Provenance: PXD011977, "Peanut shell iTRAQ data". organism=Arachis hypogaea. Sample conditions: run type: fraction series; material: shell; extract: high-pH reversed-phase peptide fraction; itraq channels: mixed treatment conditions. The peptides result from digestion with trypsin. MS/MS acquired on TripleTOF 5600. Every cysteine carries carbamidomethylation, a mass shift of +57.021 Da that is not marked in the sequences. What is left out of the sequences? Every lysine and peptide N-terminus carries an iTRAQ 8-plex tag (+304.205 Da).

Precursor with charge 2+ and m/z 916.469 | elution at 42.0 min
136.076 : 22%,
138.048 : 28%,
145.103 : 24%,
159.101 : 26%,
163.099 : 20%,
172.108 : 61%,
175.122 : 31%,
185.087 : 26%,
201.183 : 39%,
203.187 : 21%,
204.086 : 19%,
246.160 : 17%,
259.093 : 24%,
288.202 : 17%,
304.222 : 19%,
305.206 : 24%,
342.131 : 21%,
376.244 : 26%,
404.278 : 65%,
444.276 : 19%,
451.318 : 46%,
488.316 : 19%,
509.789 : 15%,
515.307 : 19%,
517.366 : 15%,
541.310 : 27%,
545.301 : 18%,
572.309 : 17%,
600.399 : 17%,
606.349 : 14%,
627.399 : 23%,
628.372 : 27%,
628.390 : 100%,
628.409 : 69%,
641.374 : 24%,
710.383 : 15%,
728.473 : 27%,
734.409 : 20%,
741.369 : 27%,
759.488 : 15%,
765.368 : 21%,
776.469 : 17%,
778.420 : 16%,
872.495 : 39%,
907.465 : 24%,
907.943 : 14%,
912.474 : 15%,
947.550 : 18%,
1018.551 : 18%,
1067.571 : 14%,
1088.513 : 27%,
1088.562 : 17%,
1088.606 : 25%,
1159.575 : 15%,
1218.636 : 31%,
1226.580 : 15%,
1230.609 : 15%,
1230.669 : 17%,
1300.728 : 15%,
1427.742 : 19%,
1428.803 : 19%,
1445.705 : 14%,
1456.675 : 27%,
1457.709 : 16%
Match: ATEQWFASVEGFR (probable)
Mods: only the fixed ones | Explained intensity: 13% | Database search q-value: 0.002 | Precursor neutral mass: 1830.923 Da
Peak identities:
ion	m/z
y1	175.122
y12	1456.675
b1	376.244
p-H2O^2+	907.465
b4	734.409
y8	912.474
y10	1226.580
p-NH3^2+	907.943
b3	606.349
b6	1067.571